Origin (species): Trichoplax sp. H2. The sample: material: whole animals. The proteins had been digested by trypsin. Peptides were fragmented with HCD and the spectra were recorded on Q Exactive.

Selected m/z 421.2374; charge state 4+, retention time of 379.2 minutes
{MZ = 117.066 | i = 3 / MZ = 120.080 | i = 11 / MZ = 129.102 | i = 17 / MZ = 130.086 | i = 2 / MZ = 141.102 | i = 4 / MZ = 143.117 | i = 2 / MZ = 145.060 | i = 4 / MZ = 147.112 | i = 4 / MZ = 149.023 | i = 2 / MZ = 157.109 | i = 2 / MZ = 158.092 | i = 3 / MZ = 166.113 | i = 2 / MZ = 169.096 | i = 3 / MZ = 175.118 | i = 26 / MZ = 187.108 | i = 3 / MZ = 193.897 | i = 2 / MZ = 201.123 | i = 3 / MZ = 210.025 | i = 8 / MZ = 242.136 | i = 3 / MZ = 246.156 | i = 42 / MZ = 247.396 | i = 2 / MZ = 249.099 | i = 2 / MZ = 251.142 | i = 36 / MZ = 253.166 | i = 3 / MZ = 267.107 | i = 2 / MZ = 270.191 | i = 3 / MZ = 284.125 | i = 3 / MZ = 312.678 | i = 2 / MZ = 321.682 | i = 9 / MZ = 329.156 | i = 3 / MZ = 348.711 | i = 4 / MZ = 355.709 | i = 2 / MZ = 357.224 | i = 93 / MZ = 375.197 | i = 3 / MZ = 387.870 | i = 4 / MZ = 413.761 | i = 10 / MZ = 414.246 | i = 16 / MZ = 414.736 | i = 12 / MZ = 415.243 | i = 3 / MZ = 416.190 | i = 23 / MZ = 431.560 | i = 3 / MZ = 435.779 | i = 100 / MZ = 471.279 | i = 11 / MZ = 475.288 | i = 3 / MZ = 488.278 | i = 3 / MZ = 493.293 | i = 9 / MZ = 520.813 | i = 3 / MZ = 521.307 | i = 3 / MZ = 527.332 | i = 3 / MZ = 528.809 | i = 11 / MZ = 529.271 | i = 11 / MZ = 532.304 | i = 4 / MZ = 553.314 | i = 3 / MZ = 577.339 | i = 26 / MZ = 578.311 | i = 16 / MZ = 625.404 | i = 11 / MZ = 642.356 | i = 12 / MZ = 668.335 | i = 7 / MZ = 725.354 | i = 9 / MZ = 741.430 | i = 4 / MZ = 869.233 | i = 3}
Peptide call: SGDRIPADIRIIEAR (very high, 99%)
Mods: none | Molecular formula: C71H124N24O23 | Calculated monoisotopic mass: 1680.9271 Da | Error: -3.9 ppm | Matched intensity: 45% | Bond coverage: 11 of 14 | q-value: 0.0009 | Protein match: Sodium/potassium-transporting ATPase subunit alpha (TRIADDRAFT_63163, B3RIH3) | Position in protein: 164-178 | Precursor neutral mass: 1680.920 Da
Fragment ions: 175.118 -> y1 | 246.156 -> y2 | 375.197 -> y3 | 488.278 -> y4 | 435.779 -> y7^2+ | 493.293 -> y8^2+ | 528.809 -> y9^2+ | 577.339 -> y10^2+ | 532.304 -> y14^3+ | 145.060 -> b2 | 416.190 -> b4 | 529.271 -> b5 | 157.109 -> y1-H2O | 158.092 -> y1-NH3 | 117.066 -> a2 | 141.102 -> PA-CO internal | 169.096 -> PA internal | 270.191 -> RI internal | 284.125 -> PAD internal | 329.156 -> GDR internal